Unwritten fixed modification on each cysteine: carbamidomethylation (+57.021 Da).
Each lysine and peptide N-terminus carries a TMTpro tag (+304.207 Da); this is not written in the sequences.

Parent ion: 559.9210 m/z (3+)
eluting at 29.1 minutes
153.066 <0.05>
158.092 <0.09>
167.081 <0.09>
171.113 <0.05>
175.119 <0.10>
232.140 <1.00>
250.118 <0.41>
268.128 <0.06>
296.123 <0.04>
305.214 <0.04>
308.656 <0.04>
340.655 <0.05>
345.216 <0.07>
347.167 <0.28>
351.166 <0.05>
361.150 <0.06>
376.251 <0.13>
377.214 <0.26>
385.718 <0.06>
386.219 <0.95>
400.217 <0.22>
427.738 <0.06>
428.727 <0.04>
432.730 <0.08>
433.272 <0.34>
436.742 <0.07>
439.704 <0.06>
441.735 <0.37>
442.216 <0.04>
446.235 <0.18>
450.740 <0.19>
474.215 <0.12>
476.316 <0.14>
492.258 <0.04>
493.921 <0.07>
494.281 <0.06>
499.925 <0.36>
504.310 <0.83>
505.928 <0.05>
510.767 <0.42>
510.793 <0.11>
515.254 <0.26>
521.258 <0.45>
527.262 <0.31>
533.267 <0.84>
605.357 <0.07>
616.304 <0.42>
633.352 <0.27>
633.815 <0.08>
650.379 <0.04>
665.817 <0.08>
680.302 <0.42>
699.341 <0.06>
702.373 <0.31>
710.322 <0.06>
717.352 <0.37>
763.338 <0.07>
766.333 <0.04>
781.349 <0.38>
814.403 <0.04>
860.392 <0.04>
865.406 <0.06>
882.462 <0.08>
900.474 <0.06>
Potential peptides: {"AGAES[Phospho]PTM[Oxidation]SVDGR": "secure"}
Calculated monoisotopic mass: 1676.7402 Da
Precursor mass error: +0.6 ppm
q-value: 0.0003
Source protein: Zinc finger protein 217 (ZNF217, O75362)
Taxon: Homo sapiens
Fragment annotation:
158.092 → y1-NH3
175.119 → y1
232.140 → y2
305.214 → whole tag
308.656 → y6-CH4SO++
340.655 → y6++
347.167 → y3
376.251 → b1
433.272 → b2
439.704 → y8++
446.235 → y4
474.215 → y9-H3PO4++
476.316 → a3
504.310 → b3
515.254 → y5-H2O
527.262 → precursor-H3PO4+++
533.267 → y5
605.357 → a4
616.304 → y6-CH4SO
633.352 → b4
680.302 → y6
702.373 → b5-H3PO4
717.352 → y7-CH4SO
763.338 → y7-H2O
781.349 → y7
814.403 → y8-CH4SO
860.392 → y8-H2O
900.474 → b7-H3PO4

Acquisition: Sampled organism(s): Homo sapiens. Sample details: run type: fraction series; extract: Fe-NTA phosphopeptide enrichment; fraction: 7. The peptides come from proteins digested with trypsin. Fragment spectra were generated by HCD and measured on Orbitrap Ascend.